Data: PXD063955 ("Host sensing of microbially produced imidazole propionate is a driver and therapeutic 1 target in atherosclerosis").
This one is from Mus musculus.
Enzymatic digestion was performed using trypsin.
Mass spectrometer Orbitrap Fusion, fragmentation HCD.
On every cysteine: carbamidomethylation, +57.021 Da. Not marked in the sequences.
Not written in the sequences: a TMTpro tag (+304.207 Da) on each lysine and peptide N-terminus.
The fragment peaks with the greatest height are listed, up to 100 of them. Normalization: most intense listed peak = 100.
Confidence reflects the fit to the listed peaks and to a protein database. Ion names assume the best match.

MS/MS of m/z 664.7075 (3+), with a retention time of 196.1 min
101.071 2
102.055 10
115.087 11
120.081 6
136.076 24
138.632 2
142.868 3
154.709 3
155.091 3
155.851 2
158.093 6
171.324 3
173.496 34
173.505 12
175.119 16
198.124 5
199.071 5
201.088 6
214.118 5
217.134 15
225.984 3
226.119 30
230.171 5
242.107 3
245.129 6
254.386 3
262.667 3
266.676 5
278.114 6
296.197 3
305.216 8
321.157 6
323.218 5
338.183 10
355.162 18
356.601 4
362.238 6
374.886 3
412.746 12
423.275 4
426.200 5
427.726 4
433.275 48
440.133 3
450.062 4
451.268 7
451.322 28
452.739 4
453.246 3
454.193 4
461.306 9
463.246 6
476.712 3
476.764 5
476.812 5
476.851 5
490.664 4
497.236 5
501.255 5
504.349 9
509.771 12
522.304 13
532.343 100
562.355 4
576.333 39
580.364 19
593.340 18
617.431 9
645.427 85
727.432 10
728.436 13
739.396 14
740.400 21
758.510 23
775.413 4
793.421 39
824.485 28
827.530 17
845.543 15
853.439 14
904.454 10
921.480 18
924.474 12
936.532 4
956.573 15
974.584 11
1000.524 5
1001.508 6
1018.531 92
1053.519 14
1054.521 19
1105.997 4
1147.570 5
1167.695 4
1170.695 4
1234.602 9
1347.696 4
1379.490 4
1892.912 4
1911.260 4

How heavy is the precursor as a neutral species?
1991.101 Da, i.e. (m/z − 1.00728) × 3.

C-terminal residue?
The residue is arginine (R).

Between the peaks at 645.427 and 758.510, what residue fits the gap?
Spacing 113.083 -> leucine or isoleucine (L/I), residue mass 113.084.

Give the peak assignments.
175.119 y1 +R
338.183 y2 +Y
451.268 y3 +L
522.304 y4 +A
593.340 y5 +A
793.421 y7 +EA
921.480 y8 +Q
1018.531 y9 +P
509.771 y9(2+)
1147.570 y10 +E
1234.602 y11 +S
1347.696 y12 +L
433.275 b1 +Q
532.343 b2 +V
645.427 b3 +L
758.510 b4 +L
845.543 b5 +S
974.584 b6 +E
158.093 y1-17
321.157 y2-17
775.413 y7-18
904.454 y8-17
1000.524 y9-18
1001.508 y9-17
501.255 y9-17(2+)
827.530 b5-18
956.573 b6-18
504.349 a2
617.431 a3
198.124 int(PQ-28)
201.088 int(EA)
214.118 int(AAA)
226.119 int(PQ)
355.162 int(EPQ)
426.200 int(PQEA)
497.236 int(PQEAA)
101.071 immonium Q
102.055 immonium E
136.076 immonium Y
305.216 cleaved tag

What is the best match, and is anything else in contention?
QVLLSEPQEAAALYR, probability 0.99
Probably mixed in: GVDYNAEIPFEK, charge 3, m/z 664.03; its peaks: y1 451.322, b2 461.306, b3 576.333, y2 580.364, y3 727.432, b4 739.396, y4 824.485, b5 853.439, b6 924.474, b7 1053.519